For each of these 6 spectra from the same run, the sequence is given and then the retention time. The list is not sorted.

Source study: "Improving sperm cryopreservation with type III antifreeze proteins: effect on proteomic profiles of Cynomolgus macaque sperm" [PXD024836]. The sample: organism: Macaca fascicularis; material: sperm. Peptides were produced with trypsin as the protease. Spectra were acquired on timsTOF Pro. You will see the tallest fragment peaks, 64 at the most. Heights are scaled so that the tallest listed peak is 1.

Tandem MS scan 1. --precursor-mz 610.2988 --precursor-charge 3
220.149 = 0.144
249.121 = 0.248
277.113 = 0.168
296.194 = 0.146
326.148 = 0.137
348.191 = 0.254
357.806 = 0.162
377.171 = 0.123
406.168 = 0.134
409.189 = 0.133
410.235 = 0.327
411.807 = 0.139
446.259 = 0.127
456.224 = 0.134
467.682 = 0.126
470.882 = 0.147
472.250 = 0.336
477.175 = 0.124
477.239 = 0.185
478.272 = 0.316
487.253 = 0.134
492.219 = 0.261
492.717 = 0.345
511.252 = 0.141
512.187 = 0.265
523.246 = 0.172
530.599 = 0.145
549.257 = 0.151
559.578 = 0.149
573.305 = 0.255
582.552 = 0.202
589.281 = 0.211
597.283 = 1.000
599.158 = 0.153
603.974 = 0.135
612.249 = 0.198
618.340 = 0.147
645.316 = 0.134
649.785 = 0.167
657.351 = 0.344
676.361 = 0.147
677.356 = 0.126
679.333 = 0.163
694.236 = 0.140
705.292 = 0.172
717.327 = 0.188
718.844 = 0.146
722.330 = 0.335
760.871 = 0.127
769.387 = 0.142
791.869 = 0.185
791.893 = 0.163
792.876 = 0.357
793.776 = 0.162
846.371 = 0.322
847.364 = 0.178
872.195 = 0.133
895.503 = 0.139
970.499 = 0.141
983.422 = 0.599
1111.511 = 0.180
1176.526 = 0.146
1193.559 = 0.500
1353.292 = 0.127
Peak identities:
- y4, 472.250
- y6 +MN, 717.327
- y7 +E, 846.371
- y8 +H, 983.422
- y8(2+), 492.219
- y10 +PL, 1193.559
- y10(2+), 597.283
- y13(2+) +FEI, 791.893
- b4, 523.246
- b11(2+), 679.333
- y10-NH3, 1176.526
- y11-NH3(2+), 645.316
- b12-H2O(2+), 718.844
- PLHE internal, 477.239
- FEIP internal, 487.253
- HEMN internal, 512.187
Candidates: {"FVFEIPLHEMNPNNK": "firm"}
Eluted at 55.8 min

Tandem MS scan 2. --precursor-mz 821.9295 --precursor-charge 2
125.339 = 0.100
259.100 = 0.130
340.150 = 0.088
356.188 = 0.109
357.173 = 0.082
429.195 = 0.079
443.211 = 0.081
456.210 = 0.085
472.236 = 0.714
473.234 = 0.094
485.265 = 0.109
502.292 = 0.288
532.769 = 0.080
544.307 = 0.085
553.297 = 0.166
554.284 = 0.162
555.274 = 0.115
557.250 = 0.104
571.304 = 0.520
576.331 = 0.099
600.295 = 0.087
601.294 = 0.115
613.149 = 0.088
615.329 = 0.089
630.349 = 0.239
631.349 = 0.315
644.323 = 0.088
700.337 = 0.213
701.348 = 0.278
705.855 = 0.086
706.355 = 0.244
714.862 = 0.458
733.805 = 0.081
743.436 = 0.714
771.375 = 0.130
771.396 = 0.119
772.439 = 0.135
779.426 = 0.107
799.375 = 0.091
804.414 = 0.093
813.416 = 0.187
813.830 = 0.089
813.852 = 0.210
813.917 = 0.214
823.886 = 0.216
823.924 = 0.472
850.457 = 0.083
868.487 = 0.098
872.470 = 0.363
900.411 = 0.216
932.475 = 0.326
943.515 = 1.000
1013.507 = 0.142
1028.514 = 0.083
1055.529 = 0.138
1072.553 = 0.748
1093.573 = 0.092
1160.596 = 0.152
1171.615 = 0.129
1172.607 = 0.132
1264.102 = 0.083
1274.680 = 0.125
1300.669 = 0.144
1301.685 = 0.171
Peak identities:
- y4, 502.292
- y5 +Q, 630.349
- y6 +L, 743.436
- y7 +E, 872.470
- y8 +A, 943.515
- y9 +E, 1072.553
- y10 +V, 1171.615
- y11 +E, 1300.669
- y12(2+) +Q, 714.862
- b4, 472.236
- b5 +V, 571.304
- b6 +E, 700.337
- b7 +A, 771.396
- b8 +E, 900.411
- b9 +L, 1013.507
- y4-NH3, 485.265
- y9-NH3, 1055.529
- y12-H2O(2+), 705.855
- y12-NH3(2+), 706.355
- b5-H2O, 553.297
- b5-NH3, 554.284
- precursor-NH3(2+), 813.416
- LQN internal, 356.188
- QEV internal, 357.173
- EVEA internal, 429.195
- EAEL internal, 443.211
- precursor-NH3(2+) iso1, 813.917
Candidates: {"TLQEVEAELQNLQK": "firm"}
Eluted at 54.4 min

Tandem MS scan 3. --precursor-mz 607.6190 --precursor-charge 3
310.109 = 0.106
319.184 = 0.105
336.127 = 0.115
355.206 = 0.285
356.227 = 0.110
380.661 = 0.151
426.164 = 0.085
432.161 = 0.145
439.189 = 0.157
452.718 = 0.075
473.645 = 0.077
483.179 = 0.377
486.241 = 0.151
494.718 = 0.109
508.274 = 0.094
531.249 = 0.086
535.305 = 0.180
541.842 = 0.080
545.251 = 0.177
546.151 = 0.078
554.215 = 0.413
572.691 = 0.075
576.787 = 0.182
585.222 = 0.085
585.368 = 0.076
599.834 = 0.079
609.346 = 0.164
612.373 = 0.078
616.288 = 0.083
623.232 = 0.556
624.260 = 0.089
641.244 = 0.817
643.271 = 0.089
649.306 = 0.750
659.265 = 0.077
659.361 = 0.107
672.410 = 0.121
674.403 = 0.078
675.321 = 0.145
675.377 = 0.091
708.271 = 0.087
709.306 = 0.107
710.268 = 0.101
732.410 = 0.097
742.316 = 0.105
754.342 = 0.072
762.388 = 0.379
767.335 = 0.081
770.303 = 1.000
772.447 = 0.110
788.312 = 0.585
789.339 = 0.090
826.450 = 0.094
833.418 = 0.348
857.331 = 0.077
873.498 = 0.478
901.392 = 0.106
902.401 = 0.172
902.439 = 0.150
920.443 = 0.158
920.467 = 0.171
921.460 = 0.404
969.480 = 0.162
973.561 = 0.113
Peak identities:
- y3 +HAK, 355.206
- y4 +M, 486.241
- y5 +Y, 649.306
- y6 +L, 762.388
- y7 +A, 833.418
- y8 +S, 920.467
- b4, 483.179
- b5 +A, 554.215
- b6 +S, 641.244
- b7 +F, 788.312
- b8 +L, 901.392
- b9(2+) +S, 494.718
- y8-H2O, 902.439
- y9-H2O(2+), 508.274
- b3-H2O, 336.127
- b6-H2O, 623.232
- b7-H2O, 770.303
- THEA internal, 439.189
- LYMH internal, 545.251
Candidates: {"DTHEASFLSALYMHAK": "firm"}
Eluted at 46.3 min

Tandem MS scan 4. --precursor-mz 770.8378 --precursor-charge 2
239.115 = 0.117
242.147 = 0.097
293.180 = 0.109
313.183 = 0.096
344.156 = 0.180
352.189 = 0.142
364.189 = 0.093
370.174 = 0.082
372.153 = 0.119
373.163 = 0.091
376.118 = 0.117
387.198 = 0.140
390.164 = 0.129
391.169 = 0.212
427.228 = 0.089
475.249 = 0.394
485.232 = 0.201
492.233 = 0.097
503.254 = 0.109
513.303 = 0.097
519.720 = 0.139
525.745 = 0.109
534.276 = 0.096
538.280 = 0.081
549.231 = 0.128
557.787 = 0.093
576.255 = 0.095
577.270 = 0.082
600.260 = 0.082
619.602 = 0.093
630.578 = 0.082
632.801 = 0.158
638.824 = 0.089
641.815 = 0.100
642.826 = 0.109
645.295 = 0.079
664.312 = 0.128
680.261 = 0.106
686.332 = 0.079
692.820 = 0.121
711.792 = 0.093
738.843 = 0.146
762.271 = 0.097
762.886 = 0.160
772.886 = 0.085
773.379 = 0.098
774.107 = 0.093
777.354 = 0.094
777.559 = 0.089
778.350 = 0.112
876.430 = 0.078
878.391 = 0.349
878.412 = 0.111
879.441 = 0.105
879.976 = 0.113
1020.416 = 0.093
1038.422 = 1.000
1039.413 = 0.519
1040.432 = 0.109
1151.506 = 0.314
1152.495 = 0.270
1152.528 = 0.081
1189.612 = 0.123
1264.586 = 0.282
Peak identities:
- y6, 777.354
- y7 +T, 878.412
- y8 +C[+57.0215], 1038.422
- y8(2+), 519.720
- y9 +I, 1151.506
- y9(2+), 576.255
- y10 +L, 1264.586
- y10(2+), 632.801
- b3 +EM[+15.9949]L, 390.164
- b4 +I, 503.254
- b7 +C[+57.0215]TN, 878.391
- y5-H2O, 645.295
- y8-H2O, 1020.416
- b3-H2O, 372.153
- b4-H2O, 485.232
- precursor-CH4SO(2+), 738.843
- MED internal, 376.118
Candidates: {"EM[+15.9949]LIC[+57.0215]TNMEDLR": "firm"}
Eluted at 39.1 min

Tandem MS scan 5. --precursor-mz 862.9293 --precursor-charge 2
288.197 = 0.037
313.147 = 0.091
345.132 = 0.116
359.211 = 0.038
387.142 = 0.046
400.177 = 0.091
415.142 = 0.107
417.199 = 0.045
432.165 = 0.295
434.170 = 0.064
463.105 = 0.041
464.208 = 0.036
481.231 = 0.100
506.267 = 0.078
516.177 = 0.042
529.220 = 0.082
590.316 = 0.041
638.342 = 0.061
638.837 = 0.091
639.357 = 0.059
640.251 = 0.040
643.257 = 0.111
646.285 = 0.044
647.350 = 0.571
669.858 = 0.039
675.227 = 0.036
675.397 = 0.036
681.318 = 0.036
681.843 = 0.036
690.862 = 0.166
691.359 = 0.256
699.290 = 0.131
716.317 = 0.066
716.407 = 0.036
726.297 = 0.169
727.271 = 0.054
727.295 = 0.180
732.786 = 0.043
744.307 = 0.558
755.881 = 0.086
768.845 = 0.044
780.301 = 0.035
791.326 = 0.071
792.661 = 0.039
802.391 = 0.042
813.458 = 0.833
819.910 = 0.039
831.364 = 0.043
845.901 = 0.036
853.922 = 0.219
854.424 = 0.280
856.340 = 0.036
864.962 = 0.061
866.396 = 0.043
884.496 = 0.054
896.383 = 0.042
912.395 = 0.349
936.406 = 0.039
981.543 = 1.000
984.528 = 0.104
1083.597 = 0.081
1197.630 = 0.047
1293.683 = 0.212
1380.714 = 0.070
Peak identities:
- y2 +LR, 288.197
- y4 +SM, 506.267
- y6 +PL, 716.407
- y7 +P, 813.458
- y8 +A, 884.496
- y9 +P, 981.543
- y12 +PNT, 1293.683
- y12(2+), 647.350
- y13 +S, 1380.714
- y13(2+), 690.862
- b3 +SQE, 345.132
- b4 +S, 432.165
- b5 +P, 529.220
- b6 +N, 643.257
- b7 +T, 744.307
- b9 +PA, 912.395
- y12-H2O(2+), 638.342
- y12-NH3(2+), 638.837
- b4-NH3, 415.142
- b7-H2O, 726.297
- b7-NH3, 727.271
- a7, 716.317
- precursor-H2O(2+), 853.922
- precursor-NH3(2+), 854.424
- PNT internal, 313.147
- SPNT internal, 400.177
- y13(2+) iso1, 691.359
Candidates: {"SQESPNTPAPPLSMLR": "firm"}
Eluted at 43.0 min

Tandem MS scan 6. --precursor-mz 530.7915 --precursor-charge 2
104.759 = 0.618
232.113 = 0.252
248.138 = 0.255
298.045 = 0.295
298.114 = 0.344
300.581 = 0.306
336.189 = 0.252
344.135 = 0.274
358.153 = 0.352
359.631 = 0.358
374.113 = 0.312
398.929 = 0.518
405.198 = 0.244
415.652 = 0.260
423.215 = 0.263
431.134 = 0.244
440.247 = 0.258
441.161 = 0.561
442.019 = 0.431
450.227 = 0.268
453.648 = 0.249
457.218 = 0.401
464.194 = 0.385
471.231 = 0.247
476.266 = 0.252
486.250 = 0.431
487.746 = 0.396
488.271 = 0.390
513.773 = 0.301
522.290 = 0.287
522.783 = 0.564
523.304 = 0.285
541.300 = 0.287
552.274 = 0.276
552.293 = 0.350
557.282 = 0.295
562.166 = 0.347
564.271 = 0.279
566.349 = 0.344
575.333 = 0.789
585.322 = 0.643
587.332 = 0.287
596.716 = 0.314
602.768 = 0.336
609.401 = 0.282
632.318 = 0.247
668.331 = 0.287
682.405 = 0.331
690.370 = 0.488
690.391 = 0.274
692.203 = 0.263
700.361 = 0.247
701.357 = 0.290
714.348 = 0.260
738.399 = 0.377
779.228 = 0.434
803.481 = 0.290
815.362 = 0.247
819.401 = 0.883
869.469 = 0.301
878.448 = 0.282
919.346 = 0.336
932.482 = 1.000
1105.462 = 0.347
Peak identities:
- y4, 476.266
- y5 +V, 575.333
- y7 +ED, 819.401
- y8 +L, 932.482
- b4, 486.250
- b5 +V, 585.322
Candidates: {"KLEDVLESK": "firm"}
Eluted at 13.9 min